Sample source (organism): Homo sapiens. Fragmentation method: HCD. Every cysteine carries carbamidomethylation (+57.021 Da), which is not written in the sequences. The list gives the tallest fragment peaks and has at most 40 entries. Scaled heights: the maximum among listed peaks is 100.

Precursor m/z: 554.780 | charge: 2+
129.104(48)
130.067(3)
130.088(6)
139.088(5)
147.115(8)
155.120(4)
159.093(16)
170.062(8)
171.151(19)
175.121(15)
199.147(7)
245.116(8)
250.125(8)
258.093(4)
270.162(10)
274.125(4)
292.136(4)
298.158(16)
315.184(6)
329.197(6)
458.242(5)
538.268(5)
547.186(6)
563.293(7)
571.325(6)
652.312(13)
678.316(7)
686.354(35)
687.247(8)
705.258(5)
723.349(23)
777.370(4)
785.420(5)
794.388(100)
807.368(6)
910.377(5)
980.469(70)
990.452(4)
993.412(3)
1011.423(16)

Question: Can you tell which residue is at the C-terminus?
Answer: R = arginine.

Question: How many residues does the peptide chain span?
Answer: Residues: 9.

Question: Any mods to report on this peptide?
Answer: None.

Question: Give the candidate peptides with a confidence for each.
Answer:
#1 KWAANSFER, 0.90

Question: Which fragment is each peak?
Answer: 159.093 (Imm-W), 175.121 (y1), 298.158 (b2-NH3), 315.184 (b2), 538.268 (y4), 652.312 (y5), 723.349 (y6), 794.388 (y7), 980.469 (y8)

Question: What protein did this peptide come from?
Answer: Leucine carboxyl methyltransferase 1 (LCMT1, Q9UIC8), residues 214 to 222.

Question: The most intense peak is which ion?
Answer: Ion y7 is the peak at m/z 794.388: the last 7 residues (AANSFER), charge 1+.

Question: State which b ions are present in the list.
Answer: b2.

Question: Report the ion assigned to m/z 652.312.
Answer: That peak, m/z 652.312, is y5: the last 5 residues (NSFER), charge 1+.